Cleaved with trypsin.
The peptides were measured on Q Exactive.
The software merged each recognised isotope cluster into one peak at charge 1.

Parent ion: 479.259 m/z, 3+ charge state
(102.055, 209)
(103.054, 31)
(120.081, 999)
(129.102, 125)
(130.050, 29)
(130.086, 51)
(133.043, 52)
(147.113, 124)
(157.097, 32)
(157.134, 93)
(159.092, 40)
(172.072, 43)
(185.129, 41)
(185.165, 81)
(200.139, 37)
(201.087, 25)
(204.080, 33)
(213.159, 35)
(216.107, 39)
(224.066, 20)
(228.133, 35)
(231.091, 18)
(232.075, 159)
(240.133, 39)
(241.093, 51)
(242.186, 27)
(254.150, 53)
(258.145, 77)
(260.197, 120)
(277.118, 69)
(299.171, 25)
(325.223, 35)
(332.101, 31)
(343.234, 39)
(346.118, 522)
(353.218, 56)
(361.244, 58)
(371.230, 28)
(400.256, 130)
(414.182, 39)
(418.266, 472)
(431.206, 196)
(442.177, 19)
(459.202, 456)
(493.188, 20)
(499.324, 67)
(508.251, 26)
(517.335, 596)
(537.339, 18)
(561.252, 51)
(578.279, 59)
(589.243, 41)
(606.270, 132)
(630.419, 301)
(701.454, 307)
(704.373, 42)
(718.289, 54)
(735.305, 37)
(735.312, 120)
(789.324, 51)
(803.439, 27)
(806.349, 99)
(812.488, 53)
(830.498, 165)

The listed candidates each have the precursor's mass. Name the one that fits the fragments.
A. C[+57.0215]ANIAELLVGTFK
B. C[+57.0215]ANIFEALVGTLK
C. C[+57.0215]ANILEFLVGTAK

B - C[+57.0215]ANIFEALVGTLK.

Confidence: almost certain
Matched peaks:
- y1, 147.11
- y2, 260.20
- y3, 361.24
- y4, 418.27
- y5, 517.34
- y6, 630.42
- y7, 701.45
- y8, 830.50
- b2, 232.08
- b3, 346.12
- b4, 459.20
- b5, 606.27
- b6, 735.31
- b7, 806.35
- y1-H2O, 129.10
- y1-NH3, 130.09
- y2-H2O, 242.19
- y3-H2O, 343.23
- y4-H2O, 400.26
- y5-H2O, 499.32
- y8-H2O, 812.49
- b4-NH3, 442.18
- b5-NH3, 589.24
- b6-NH3, 718.29
- b7-NH3, 789.32
- a1, 133.04
- a2, 204.08
- a4, 431.21
- a5, 578.28
- VG internal, 157.10
- AL-CO internal, 157.13
- AL internal, 185.13
- LV-CO internal, 185.17
- NI-CO internal, 200.14
- EA internal, 201.09
- LV internal, 213.16
- NI internal, 228.13
- VGT-H2O internal, 240.13
- VGT internal, 258.15
- FE internal, 277.12
- ANI internal, 299.17
- LVGT internal, 371.23
- imm E, 102.06
- imm F, 120.08